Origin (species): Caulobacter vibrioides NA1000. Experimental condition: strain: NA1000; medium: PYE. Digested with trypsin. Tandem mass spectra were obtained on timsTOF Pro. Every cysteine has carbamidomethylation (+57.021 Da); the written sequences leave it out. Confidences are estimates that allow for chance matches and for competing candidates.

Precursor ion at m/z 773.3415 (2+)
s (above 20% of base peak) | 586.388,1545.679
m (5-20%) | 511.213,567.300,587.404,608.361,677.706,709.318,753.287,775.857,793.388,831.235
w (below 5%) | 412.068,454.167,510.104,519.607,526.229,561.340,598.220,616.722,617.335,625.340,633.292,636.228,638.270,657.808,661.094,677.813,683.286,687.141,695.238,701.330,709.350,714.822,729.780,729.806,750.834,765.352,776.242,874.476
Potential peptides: {"ACDKYDPEWHPK": "90%"}
Modified residues: only the fixed ones | Formula: C69H96N18O21S | Precursor error: -2.2 ppm | Share of listed intensity explained: 43% | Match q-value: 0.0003
Peak assignments: {"y4": 567.300, "y6": 793.388, "y10++": 657.808, "b5": 638.270, "b6": 753.287, "precursor": 1545.679}